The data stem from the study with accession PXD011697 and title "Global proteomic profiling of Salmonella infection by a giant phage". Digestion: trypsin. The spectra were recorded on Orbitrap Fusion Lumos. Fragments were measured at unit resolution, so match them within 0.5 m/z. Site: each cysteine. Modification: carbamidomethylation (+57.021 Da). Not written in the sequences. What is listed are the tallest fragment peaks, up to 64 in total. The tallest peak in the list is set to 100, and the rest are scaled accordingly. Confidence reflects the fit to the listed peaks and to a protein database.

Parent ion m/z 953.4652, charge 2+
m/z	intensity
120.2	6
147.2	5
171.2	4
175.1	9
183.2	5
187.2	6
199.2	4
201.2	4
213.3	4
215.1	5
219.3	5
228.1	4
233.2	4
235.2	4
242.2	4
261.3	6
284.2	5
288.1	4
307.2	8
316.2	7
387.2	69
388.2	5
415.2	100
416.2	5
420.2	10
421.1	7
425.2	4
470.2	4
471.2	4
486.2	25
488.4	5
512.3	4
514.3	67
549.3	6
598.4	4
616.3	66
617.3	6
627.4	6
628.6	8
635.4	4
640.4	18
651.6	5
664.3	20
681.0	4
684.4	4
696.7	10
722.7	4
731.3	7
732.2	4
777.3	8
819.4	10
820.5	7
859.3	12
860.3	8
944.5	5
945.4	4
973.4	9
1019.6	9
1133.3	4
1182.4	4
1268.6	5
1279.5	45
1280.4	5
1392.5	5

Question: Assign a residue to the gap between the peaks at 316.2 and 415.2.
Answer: The distance between the peaks is 99.0, which fits the residue mass of valine (V), 99.1.

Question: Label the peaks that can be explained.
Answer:
120.2 imm. F
147.2 y1
288.1 a3
307.2 y2
316.2 b3
387.2 a4
415.2 b4
416.2 b4 isotope
420.2 y3
486.2 a5
514.3 b5
598.4 y5-H2O
616.3 y5
617.3 y5 isotope
627.4 b6
640.4 y11++
731.3 y6
732.2 y6 isotope
859.3 y8
944.5 parent-H2O++
1019.6 y9
1182.4 y10
1279.5 y11
1280.4 y11 isotope

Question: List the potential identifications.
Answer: [Gln->pyro-Glu]-QGFVVLPYCGADPVLCK
Match probability: 0.99

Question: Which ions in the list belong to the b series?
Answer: b3, b4, b5 and b6.

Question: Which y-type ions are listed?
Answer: y1, y2, y3, y5, y6, y8, y9, y10 and y11.

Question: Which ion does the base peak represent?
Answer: m/z 415.2 is labelled b4, which refers to the first 4 residues (QGFV), charge 1+.

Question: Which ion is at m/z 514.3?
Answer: m/z 514.3 is labelled b5, which refers to the first 5 residues (QGFVV), charge 1+.